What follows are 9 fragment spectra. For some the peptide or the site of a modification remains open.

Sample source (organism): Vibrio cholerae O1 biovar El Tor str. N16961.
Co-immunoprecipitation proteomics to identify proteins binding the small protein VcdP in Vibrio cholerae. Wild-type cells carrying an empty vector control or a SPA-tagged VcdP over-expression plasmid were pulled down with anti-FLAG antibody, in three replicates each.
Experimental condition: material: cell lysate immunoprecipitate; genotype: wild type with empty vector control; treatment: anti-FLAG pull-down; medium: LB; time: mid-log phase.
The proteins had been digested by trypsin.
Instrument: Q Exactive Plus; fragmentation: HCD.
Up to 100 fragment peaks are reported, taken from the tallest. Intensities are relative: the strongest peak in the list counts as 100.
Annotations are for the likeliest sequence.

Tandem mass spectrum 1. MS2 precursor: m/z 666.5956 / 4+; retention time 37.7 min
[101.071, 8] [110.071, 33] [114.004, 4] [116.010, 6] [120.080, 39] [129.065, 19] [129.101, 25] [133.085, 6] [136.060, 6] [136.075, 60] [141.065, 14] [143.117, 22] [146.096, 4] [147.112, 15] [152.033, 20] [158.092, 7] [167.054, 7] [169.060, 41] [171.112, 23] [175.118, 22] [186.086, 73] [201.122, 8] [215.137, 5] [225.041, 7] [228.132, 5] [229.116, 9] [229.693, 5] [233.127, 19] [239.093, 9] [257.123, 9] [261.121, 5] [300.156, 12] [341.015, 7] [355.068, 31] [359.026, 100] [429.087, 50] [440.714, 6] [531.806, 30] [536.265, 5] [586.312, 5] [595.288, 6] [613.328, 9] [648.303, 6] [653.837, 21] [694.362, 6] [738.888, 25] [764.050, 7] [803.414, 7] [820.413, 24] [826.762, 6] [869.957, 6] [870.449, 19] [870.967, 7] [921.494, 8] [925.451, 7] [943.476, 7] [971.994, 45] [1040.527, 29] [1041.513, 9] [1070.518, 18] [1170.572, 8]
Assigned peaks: 175.118 (y1), 531.806 (y9++), 653.837 (y11++), 738.888 (y13++), 820.413 (y14++), 869.957 (y15++), 943.476 (y16++), 971.994 (y17++), 1040.527 (y18++), 826.762 (y22+++), 186.086 (b2), 257.123 (b3), 925.451 (b9), 169.060 (b2-NH3), 1170.572 (b11-NH3), 158.092 (a2), 143.117 (int AV-CO), 171.112 (int AV), 201.122 (int VE-CO), 229.116 (int VE), 101.071 (imm. Q), 110.071 (imm. H), 120.080 (imm. F), 136.075 (imm. Y)
Peptide: GQAVEVHGFVYGIEDGRLEYLGVR
Confidence: 90%
Alternatives: none in contention
PTMs: none
Error: +1.1 ppm
Cleavages seen: 11 of 23
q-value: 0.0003
Protein: Carbonic anhydrase (VC_0586, Q9KUD6)

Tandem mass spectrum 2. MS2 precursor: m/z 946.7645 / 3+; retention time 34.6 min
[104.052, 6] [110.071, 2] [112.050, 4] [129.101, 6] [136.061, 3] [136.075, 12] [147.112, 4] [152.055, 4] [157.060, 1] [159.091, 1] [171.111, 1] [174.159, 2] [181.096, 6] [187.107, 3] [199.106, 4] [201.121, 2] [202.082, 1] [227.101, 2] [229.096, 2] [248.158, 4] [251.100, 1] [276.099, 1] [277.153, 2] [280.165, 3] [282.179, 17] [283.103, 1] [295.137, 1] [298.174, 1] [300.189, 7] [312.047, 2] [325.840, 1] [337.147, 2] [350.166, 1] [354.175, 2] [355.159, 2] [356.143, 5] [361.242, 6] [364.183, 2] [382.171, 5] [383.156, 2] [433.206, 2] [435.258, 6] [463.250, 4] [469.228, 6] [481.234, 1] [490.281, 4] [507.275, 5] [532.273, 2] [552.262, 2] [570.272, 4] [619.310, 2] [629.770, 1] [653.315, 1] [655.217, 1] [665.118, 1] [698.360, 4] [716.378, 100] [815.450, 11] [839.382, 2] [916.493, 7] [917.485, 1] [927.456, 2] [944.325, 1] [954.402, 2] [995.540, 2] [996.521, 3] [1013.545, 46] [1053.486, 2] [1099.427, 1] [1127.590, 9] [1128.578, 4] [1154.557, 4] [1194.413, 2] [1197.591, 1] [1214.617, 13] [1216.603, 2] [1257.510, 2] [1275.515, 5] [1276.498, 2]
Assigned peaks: 147.112 (y1), 248.158 (y2), 361.242 (y3), 490.281 (y4), 716.378 (y6), 815.450 (y7), 916.493 (y8), 1013.545 (y9), 507.275 (y9++), 1127.590 (y10), 1214.617 (y11), 187.107 (b2), 300.189 (b3), 463.250 (b4), 839.382 (b8), 954.402 (b9), 1275.515 (b12), 129.101 (y1-H2O), 698.360 (y6-H2O), 995.540 (y9-H2O), 996.521 (y9-NH3), 1197.591 (y11-NH3), 282.179 (b3-H2O), 532.273 (b5-H2O), 619.310 (b6-H2O), 1257.510 (b12-H2O), 435.258 (a4), 171.111 (int PT-CO), 181.096 (int PT-H2O), 199.106 (int PT), 201.121 (int SI), 202.082 (int SN), 227.101 (int PE), 251.100 (int YS), 276.099 (int GM(ox)A), 277.153 (int IY), 280.165 (int PTV-H2O), 298.174 (int PTV), 356.143 (int PEE), 364.183 (int SIY), 469.228 (int PEEL), 570.272 (int PEELT), 104.052 (imm. M), 136.075 (imm. Y)
Peptide: VSIYSSSDDYTGM(ox)AMSNPTVPEELTK
Confidence: 50%
Alternatives: VSIYSSSDDYTGMAM(ox)SNPTVPEELTK (confidence 50%)
Localization is not certain.
Protein: Acetyltransferase RfbO, CysE/LacA/LpxA/NodL family (VC_0252, H9L4Q4)

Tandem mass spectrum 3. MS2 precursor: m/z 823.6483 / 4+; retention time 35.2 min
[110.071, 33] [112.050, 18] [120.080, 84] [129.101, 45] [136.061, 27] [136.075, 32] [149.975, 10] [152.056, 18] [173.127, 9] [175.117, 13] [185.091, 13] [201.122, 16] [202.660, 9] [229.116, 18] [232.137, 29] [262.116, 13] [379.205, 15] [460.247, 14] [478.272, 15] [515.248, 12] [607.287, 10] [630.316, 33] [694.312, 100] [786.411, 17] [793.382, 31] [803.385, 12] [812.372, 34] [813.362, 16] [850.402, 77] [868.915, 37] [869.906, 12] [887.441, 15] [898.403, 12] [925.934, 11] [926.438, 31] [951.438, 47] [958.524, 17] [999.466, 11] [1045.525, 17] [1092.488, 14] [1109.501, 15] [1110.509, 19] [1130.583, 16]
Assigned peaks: 175.117 (y1), 232.137 (y2), 460.247 (y4), 607.287 (y5), 694.312 (y6), 793.382 (y7), 850.402 (y8), 951.438 (y9), 1109.501 (y11), 379.205 (b4), 478.272 (b5), 812.372 (b16++), 868.915 (b17++), 925.934 (b18++), 999.466 (b19++), 630.316 (y6-CH4SO), 1092.488 (y11-NH3), 173.127 (int TV-CO), 201.122 (int TV), 229.116 (int VE), 262.116 (int NF), 110.071 (imm. H), 120.080 (imm. F), 1110.509 (y11 13C)
Peptide: LGAHVGEGTTVMHEGFINFNAGTTGVSM(ox)VEGR
Confidence: 90%
Alternatives: none in contention
PTMs: oxidation on M28
Error: +5.8 ppm
Cleavages seen: 15 of 31
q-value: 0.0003
Protein: 2,3,4,5-tetrahydropyridine-2,6-dicarboxylate N-succinyltransferase (dapD, Q9KPN7)

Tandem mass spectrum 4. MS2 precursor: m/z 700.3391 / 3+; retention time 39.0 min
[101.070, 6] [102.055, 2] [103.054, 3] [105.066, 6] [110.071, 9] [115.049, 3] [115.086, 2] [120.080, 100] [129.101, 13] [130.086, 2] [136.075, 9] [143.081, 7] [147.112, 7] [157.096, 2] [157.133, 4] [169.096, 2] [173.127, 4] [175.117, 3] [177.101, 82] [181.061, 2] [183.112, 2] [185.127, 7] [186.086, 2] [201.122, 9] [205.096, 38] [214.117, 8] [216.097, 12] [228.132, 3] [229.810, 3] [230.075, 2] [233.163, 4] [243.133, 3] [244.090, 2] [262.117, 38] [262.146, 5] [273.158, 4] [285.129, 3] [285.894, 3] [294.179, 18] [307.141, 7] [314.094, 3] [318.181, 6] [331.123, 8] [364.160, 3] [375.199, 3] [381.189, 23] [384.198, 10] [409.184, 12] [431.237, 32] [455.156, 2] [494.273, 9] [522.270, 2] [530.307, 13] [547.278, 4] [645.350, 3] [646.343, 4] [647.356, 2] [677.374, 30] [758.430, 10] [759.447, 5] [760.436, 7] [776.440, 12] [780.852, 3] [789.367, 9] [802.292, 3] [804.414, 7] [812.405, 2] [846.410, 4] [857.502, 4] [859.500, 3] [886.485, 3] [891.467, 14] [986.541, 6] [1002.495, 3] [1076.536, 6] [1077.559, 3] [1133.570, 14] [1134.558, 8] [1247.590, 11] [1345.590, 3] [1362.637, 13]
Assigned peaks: 147.112 (y1), 294.179 (y2), 431.237 (y3), 530.307 (y4), 677.374 (y5), 776.440 (y6), 891.467 (y7), 1076.536 (y9), 1133.570 (y10), 1362.637 (y12), 789.367 (y14++), 205.096 (b2), 262.117 (b3), 409.184 (b4), 522.270 (b5), 129.101 (y1-H2O), 130.086 (y1-NH3), 1002.495 (y8-NH3), 780.852 (y14-NH3++), 177.101 (a2), 381.189 (a4), 494.273 (a5), 115.049 (int GG), 173.127 (int IS-CO), 183.112 (int IS-H2O), 186.086 (int GQ), 201.122 (int IS), 216.097 (int SQ), 230.075 (int DN), 244.090 (int QD), 318.181 (int GFI), 331.123 (int SQD), 384.198 (int FVH), 101.070 (imm. Q), 110.071 (imm. H), 120.080 (imm. F)
Peptide: GFGFISQDNGGQDVFVHFK
Confidence: 99%
Alternatives: none in contention
PTMs: none
Error: +2.2 ppm
Cleavages seen: 14 of 18
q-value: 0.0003
Protein: Cold shock-like protein CspA (cspA, Q9KN00)

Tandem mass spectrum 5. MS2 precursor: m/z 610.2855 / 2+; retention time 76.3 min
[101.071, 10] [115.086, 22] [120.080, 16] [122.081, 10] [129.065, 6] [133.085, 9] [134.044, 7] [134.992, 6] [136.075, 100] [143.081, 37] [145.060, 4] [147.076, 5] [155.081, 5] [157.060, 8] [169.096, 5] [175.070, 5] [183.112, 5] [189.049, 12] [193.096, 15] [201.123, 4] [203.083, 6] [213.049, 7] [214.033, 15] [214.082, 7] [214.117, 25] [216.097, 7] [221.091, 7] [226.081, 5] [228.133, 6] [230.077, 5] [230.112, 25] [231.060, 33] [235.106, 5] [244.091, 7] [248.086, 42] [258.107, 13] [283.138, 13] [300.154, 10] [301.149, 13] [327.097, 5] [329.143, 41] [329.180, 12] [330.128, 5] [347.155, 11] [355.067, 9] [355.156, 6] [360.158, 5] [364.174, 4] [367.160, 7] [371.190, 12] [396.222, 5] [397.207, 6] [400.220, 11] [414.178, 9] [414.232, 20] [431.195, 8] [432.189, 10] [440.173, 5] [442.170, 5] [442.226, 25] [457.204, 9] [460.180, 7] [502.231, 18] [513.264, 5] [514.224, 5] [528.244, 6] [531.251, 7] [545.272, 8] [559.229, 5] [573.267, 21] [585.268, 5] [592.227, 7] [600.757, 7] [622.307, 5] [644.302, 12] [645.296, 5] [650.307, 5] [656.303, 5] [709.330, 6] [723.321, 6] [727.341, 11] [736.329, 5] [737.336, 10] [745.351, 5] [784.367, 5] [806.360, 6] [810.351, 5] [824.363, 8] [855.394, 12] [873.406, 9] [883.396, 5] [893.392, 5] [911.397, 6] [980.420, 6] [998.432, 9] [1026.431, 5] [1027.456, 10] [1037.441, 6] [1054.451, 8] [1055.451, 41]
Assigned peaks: 134.044 (y1), 248.086 (y2), 347.155 (y3), 143.081 (b2), 214.117 (b3), 329.143 (b4), 442.226 (b5), 573.267 (b6), 644.302 (b7), 745.351 (b8), 873.406 (b9), 230.077 (y2-H2O), 231.060 (y2-NH3), 330.128 (y3-NH3), 457.204 (y4-H2O), 559.229 (y5-NH3), 727.341 (b8-H2O), 855.394 (b9-H2O), 115.086 (a2), 301.149 (a4), 414.232 (a5), 545.272 (a6), 258.107 (int AAD), 300.154 (int ADI), 329.180 (int TQV), 360.158 (int DIM), 371.190 (int AADI), 431.195 (int ADIM), 432.189 (int MATQ), 101.071 (imm. Q)
Peptide: AAADIMATQVND
Confidence: 99%
Alternatives: none in contention
PTMs: none
Error: +1.1 ppm
Cleavages seen: 10 of 11
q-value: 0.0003
Protein: Lipopolysaccharide biosynthesis protein, putative (VC_0225, Q9KVC1)

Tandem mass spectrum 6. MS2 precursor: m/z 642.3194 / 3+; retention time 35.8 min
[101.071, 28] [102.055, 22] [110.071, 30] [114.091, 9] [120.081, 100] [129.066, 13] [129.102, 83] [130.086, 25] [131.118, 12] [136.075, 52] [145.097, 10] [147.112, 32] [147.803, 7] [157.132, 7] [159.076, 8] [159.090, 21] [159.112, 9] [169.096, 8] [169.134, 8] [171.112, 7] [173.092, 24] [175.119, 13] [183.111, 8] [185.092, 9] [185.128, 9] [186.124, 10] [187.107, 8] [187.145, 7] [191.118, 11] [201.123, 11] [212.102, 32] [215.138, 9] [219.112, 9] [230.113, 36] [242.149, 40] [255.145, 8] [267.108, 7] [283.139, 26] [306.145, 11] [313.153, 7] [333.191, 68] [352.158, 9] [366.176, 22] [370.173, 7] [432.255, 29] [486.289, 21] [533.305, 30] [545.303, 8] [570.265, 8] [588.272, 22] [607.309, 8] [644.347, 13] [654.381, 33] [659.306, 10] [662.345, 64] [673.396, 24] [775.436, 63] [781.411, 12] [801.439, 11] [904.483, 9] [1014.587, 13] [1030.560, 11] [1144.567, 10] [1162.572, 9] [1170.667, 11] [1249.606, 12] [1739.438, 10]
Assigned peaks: 147.112 (y1), 333.191 (y2), 432.255 (y3), 533.305 (y4), 662.345 (y5), 775.436 (y6), 129.066 (b2), 230.113 (b3), 129.102 (y1-H2O), 130.086 (y1-NH3), 644.347 (y5-H2O), 1144.567 (y10-NH3), 212.102 (b3-H2O), 283.139 (b4-H2O), 370.173 (b5-H2O), 588.272 (b7-H2O), 659.306 (b8-H2O), 101.071 (a2), 145.097 (int AT-CO), 159.076 (int AS), 173.092 (int AT), 183.111 (int TV-H2O), 191.118 (int AF-CO), 201.123 (int TV), 219.112 (int AF), 242.149 (int QL), 306.145 (int SAF), 102.055 (imm. E), 120.081 (imm. F), 159.090 (imm. W)
Peptide: GATASAFASGSNQLETVWK
Confidence: 90%
Alternatives: none in contention
PTMs: none
Error: +1.9 ppm
Cleavages seen: 8 of 18
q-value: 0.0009
Protein: Lysophospholipase VolA (volA, Q9KL83)

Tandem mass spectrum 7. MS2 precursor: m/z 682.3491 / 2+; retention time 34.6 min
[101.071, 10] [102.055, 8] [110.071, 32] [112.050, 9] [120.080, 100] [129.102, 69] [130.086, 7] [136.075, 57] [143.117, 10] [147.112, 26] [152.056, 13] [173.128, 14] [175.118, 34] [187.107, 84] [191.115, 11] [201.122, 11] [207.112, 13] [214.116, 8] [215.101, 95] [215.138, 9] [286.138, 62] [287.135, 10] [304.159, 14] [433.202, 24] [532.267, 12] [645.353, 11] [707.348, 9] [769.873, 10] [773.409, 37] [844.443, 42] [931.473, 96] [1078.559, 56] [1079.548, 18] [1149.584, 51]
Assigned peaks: 175.118 (y1), 304.159 (y2), 532.267 (y4), 645.353 (y5), 773.409 (y6), 844.443 (y7), 1078.559 (y9), 1149.584 (y10), 215.101 (b2), 286.138 (b3), 433.202 (b4), 931.473 (b9), 287.135 (y2-NH3), 187.107 (a2), 101.071 (imm. Q), 102.055 (imm. E), 120.080 (imm. F)
Peptide: DVAFSAQLVEER
Confidence: 99%
Alternatives: none in contention
PTMs: none
Error: +4.2 ppm
Cleavages seen: 10 of 11
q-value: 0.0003
Protein: YhcH/YjgK/YiaL family protein (VC_1555, Q9KRT1)

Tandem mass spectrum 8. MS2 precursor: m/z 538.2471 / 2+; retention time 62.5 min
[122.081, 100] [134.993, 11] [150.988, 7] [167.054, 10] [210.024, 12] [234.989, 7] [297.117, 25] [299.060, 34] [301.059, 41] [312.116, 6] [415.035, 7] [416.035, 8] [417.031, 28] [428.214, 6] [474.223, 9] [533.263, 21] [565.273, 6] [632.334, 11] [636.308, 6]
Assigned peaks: 533.263 (y5), 632.334 (y6), 297.117 (b3), 474.223 (y9-NH3++)
Peptide: (pyro)-QQGM(ox)VATADR
Confidence: 90%
Alternatives: none in contention
PTMs: cyclisation to pyroglutamate on the N-terminus and oxidation on M4
Error: +3.0 ppm
Cleavages seen: 3 of 9
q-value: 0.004
Protein: Imelysin-like domain-containing protein (VC_1266, Q9KSJ0)

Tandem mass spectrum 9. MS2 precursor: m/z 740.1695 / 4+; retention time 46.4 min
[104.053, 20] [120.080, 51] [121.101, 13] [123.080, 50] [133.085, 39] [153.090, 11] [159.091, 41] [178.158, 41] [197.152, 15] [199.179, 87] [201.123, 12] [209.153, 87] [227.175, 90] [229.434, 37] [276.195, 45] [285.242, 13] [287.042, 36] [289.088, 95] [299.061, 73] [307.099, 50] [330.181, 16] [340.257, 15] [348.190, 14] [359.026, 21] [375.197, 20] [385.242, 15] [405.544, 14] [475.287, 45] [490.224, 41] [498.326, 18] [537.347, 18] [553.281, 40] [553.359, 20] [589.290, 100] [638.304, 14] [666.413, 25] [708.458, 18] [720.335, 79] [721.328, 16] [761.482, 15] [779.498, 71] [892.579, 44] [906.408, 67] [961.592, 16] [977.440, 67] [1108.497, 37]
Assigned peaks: 375.197 (y4), 490.224 (y5), 589.290 (y6), 720.335 (y7), 906.408 (y8), 977.440 (y9), 1108.497 (y10), 227.175 (b2), 340.257 (b3), 498.326 (b5), 708.458 (b7), 779.498 (b8), 892.579 (b9), 761.482 (b8-H2O), 199.179 (a2), 201.123 (int VT), 330.181 (int LFS-H2O), 348.190 (int LFS), 385.242 (int ILAS), 104.053 (imm. M), 120.080 (imm. F), 159.091 (imm. W)
Peptide: LILASPIALLVTLALFSLMAWMVDNGGK
Confidence: 90%
Alternatives: none in contention
PTMs: none
Error: -1.5 ppm
Cleavages seen: 13 of 27
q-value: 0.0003
Protein: Protein TonB (VC_1544, Q9KRU0)